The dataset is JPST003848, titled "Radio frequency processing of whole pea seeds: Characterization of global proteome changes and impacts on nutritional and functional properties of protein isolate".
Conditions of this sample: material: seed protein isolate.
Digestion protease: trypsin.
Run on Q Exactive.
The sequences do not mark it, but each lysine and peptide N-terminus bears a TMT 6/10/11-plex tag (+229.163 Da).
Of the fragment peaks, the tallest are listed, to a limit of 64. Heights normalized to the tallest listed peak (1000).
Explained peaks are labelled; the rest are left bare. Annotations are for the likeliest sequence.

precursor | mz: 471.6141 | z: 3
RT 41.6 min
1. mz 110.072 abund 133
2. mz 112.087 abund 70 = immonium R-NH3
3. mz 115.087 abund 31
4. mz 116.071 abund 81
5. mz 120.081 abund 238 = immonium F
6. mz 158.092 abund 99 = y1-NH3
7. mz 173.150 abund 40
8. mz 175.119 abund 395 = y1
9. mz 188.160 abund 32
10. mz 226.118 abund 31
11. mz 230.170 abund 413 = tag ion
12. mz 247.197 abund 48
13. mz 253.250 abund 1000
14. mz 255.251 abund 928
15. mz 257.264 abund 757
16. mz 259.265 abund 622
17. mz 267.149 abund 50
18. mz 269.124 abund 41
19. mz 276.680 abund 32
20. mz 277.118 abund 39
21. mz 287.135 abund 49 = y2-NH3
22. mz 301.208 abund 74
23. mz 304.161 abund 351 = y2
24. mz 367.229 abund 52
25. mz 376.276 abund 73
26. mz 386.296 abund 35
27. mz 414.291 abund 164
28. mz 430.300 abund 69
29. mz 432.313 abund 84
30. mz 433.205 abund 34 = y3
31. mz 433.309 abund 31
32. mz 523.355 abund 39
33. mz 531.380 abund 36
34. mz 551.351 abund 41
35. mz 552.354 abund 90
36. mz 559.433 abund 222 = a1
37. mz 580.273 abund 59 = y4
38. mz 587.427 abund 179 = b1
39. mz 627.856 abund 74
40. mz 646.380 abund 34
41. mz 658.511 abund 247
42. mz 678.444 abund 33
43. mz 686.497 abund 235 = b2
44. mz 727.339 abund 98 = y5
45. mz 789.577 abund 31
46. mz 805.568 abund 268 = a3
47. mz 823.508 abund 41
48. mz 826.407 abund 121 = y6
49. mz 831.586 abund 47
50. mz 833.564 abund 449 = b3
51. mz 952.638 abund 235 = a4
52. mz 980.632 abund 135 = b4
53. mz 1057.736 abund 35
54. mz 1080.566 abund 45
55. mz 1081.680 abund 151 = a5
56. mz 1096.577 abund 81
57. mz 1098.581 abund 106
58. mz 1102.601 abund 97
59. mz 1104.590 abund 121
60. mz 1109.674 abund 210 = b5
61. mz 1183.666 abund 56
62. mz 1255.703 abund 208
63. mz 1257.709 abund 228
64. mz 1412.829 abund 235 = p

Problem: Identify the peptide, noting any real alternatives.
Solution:
1. KVFFEER (confidence 99%)

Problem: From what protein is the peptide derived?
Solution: Calreticulin (KIW84_064128, A0A9D4WAS3, Pisum sativum), residues 25 to 31.